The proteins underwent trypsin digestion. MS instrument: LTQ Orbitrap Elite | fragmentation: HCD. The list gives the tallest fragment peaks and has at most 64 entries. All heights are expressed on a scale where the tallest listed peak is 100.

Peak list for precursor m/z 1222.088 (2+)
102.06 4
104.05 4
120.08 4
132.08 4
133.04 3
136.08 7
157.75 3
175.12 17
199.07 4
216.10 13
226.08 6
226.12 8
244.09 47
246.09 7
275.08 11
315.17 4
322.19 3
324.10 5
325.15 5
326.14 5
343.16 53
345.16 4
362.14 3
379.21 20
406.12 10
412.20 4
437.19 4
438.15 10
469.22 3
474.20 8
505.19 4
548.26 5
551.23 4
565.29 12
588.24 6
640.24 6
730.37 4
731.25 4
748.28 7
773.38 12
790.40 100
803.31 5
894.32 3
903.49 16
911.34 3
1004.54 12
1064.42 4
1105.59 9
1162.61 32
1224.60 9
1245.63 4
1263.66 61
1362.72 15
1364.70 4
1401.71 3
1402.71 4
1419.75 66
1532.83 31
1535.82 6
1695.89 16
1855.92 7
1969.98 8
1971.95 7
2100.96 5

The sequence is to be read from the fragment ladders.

The precursor ion at m/z 1222.088 carries charge 2+, so its neutral mass is 2442.161 Da.

The y ions, taken from the C-terminus, build up from water plus a proton (19.018):
y1 175.12: +156.10 = R
y2 322.19: +147.07 = F
y3 379.21: +57.02 = G
y4 565.29: +186.08 = W
y6 790.40: +225.11 = possibly P + Q
y7 903.49: +113.09 = L/I
y8 1004.54: +101.05 = T
y9 1105.59: +101.05 = T
y10 1162.61: +57.02 = G
y11 1263.66: +101.05 = T
y12 1362.72: +99.06 = V
y13 1419.75: +57.03 = G
y14 1532.83: +113.08 = L/I
y15 1695.89: +163.06 = Y
y16 1855.92: +160.03 = C(+57.02)
y17 1969.98: +114.06 = N
Step from the final y ion to the whole peptide (MH+): 473.19 = a gap that this step does not resolve

The b series goes from the N-terminus, and its starting value is a proton (1.007):
b2 244.09: +243.08 = possibly D + Q, or E + N, or G + W
b3 343.16: +99.07 = V
b4 474.20: +131.04 = M
b6 748.28: +274.08 = possibly C(+57.02) + N
b7 911.34: +163.06 = Y

Result: [243.08 Da]VMNC[Carbamidomethyl]YLGVTGTTL[225.11 Da]WGFR, incomplete where a mass is shown. Any L could be I.

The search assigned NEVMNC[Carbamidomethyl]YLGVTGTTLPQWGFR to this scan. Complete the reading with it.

243.08: NE, 243.086 by calculation
225.11: PQ, 225.111 by calculation
Peptide mass: 2442.146 Da (calculated).

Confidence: 0.99
Peak assignments:
m/z 102.06: E immonium
m/z 104.05: M immonium
m/z 120.08: F immonium
m/z 133.04: C(cam) immonium
m/z 136.08: Y immonium
m/z 175.12: y1
m/z 216.10: a2
m/z 226.08: b2-H2O
m/z 226.12: internal PQ
m/z 244.09: b2
m/z 246.09: internal MN
m/z 275.08: internal NC[Carbamidomethyl]
m/z 315.17: a3
m/z 322.19: y2
m/z 324.10: internal C[Carbamidomethyl]Y
m/z 325.15: b3-H2O
m/z 326.14: b3-NH3
m/z 343.16: b3
m/z 345.16: internal VMN
m/z 379.21: y3
m/z 406.12: internal MNC[Carbamidomethyl]
m/z 412.20: internal PQW
m/z 437.19: internal C[Carbamidomethyl]YL
m/z 438.15: internal NC[Carbamidomethyl]Y
m/z 469.22: internal PQWG
m/z 474.20: b4
m/z 505.19: internal VMNC[Carbamidomethyl]
m/z 548.26: y4-NH3
m/z 551.23: internal NC[Carbamidomethyl]YL
m/z 565.29: y4
m/z 731.25: b6-NH3
m/z 748.28: b6
m/z 773.38: y6-NH3
m/z 790.40: y6
m/z 894.32: b7-NH3
m/z 903.49: y7
m/z 911.34: b7
m/z 1004.54: y8
m/z 1064.42: b9-NH3
m/z 1105.59: y9
m/z 1162.61: y10
m/z 1263.66: y11
m/z 1362.72: y12
m/z 1402.71: y13-NH3
m/z 1419.75: y13
m/z 1532.83: y14
m/z 1695.89: y15
m/z 1855.92: y16
m/z 1969.98: y17